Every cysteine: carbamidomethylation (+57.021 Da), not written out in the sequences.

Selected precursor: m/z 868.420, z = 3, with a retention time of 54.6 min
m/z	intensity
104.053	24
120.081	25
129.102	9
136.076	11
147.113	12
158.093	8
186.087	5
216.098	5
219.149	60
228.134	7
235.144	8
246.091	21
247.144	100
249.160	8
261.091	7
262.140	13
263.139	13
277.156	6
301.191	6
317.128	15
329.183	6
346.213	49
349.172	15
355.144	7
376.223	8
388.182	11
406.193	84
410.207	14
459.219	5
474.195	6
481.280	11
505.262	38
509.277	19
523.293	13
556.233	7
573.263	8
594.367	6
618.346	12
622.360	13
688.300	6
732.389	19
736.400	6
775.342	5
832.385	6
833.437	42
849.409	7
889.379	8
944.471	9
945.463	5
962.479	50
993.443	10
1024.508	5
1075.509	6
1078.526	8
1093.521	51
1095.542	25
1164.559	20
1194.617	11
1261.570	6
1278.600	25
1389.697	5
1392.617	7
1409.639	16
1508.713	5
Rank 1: VFVYINSGSGAVMNAMETNLVGSDK, probability 0.99
Modifications: none
Theoretical neutral mass: 2602.2407 Da
Explained intensity: 91%
Neutral mass: 2602.238 Da
Identified fragments:
m/z 104.053: immonium M
m/z 120.081: immonium F
m/z 129.102: y1-H2O
m/z 136.076: immonium Y
m/z 147.113: y1
m/z 158.093: internal NA-CO
m/z 186.087: internal NA
m/z 216.098: internal TN
m/z 219.149: a2
m/z 228.134: internal IN
m/z 235.144: internal VY-CO
m/z 246.091: internal MN
m/z 247.144: b2
m/z 249.160: internal YI-CO
m/z 261.091: internal ME
m/z 262.140: y2
m/z 263.139: internal VY
m/z 277.156: internal YI
m/z 317.128: internal MNA
m/z 329.183: internal TNL
m/z 346.213: b3
m/z 349.172: y3
m/z 376.223: internal VYI
m/z 388.182: y4-H2O
m/z 406.193: y4
m/z 410.207: internal FVY
m/z 481.280: a4
m/z 505.262: y5
m/z 509.277: b4
m/z 523.293: internal FVYI
m/z 594.367: a5
m/z 618.346: y6
m/z 622.360: b5
m/z 732.389: y7
m/z 736.400: b6
m/z 833.437: y8
m/z 944.471: y9-H2O
m/z 962.479: y9
m/z 1024.508: b10
m/z 1075.509: y10-H2O
m/z 1078.526: b11-NH3
m/z 1093.521: y10
m/z 1095.542: b11
m/z 1164.559: y11
m/z 1194.617: b12
m/z 1261.570: y12-NH3
m/z 1278.600: y12
m/z 1392.617: y13-NH3
m/z 1409.639: y13
m/z 1508.713: y14

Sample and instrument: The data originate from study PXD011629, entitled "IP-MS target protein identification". The sample: material: SDS-PAGE gel band of immunoprecipitate; treatment: immunoprecipitation with monoclonal antibody; extract: antibody pull-down, in-gel digest. Digestion was done with trypsin. The experiment used HCD for fragmentation.